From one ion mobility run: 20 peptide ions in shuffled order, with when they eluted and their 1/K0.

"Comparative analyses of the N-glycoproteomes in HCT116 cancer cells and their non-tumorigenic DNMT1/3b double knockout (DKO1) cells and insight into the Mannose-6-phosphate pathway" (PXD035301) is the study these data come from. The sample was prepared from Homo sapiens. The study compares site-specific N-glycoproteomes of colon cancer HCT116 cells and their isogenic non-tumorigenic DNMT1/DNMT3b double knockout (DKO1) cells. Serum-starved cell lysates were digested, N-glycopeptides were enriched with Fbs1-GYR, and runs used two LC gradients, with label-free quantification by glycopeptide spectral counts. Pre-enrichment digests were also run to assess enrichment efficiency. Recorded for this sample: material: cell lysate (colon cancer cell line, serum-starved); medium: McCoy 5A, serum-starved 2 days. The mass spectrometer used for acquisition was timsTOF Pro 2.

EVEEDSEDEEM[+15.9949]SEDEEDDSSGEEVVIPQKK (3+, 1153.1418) RT 38.8 min; 1/K0 = 1.028
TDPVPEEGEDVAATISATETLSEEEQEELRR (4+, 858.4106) RT 83.7 min; 1/K0 = 1.024
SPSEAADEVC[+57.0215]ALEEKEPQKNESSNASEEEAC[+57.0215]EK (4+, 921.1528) RT 39.9 min; 1/K0 = 0.949
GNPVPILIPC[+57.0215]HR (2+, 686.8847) RT 60.4 min; 1/K0 = 0.962
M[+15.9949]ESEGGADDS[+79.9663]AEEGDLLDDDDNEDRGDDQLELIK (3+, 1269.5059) RT 71.3 min; 1/K0 = 1.090
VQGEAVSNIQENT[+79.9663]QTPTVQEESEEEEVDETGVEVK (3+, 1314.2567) RT 61.7 min; 1/K0 = 1.136
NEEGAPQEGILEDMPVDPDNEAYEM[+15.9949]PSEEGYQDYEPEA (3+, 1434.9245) RT 86.8 min; 1/K0 = 1.161
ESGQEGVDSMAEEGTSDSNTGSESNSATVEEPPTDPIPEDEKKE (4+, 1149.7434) RT 51.2 min; 1/K0 = 0.960
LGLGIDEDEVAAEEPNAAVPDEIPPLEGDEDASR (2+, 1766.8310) RT 86.3 min; 1/K0 = 1.483
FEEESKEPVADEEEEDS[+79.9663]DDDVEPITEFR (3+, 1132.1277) RT 64.0 min; 1/K0 = 1.037
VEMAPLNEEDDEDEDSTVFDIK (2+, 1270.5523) RT 73.5 min; 1/K0 = 1.268
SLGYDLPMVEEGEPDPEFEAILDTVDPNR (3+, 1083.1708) RT 98.9 min; 1/K0 = 1.056
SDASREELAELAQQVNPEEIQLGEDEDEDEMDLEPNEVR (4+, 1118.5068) RT 86.3 min; 1/K0 = 1.005
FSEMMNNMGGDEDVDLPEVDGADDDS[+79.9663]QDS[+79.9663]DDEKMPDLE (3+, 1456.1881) RT 95.5 min; 1/K0 = 1.158
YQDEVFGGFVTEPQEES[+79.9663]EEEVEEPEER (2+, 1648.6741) RT 77.5 min; 1/K0 = 1.412
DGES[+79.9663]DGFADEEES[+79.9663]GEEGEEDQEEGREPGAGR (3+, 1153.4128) RT 43.1 min; 1/K0 = 1.014
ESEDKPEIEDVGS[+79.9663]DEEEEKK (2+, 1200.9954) RT 26.9 min; 1/K0 = 1.223
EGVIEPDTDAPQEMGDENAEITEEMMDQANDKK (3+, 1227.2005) RT 70.0 min; 1/K0 = 1.088
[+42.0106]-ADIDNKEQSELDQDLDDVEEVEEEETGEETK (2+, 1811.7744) RT 87.4 min; 1/K0 = 1.480
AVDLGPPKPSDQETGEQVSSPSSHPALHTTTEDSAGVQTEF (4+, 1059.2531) RT 54.7 min; 1/K0 = 0.940